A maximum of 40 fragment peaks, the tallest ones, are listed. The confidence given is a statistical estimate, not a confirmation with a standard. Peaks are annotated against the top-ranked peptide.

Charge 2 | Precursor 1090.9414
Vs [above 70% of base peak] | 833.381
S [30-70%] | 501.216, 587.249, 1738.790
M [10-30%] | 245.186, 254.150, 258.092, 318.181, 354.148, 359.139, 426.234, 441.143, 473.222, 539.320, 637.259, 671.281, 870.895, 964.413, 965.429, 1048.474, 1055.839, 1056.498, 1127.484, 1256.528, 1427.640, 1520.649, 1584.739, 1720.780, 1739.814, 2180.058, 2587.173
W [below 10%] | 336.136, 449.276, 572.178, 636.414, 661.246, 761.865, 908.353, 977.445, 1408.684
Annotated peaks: 637.259 y6; 833.381 y8 +PV; 964.413 y9 +M; 1127.484 y10 +Y; 1256.528 y11 +E; 1520.649 y13 +TY; 354.148 b3 +C[Pyro-carbamidomethyl]PI; 501.216 b4 +F; 661.246 b5 +C[Carbamidomethyl]; 336.136 b3-H2O; 473.222 a4
Proposed peptide: C[Pyro-carbamidomethyl]PIFC[Carbamidomethyl]TYEYMPVC[Carbamidomethyl]GTDGK 0.40
Measured neutral mass: 2179.868 Da

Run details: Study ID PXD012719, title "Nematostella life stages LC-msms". Source species: Nematostella vectensis. The proteins were cleaved with trypsin. The instrument used was Q Exactive. These are deconvoluted peaks, so an ion of higher charge, the precursor included, can appear at its 1+ m/z.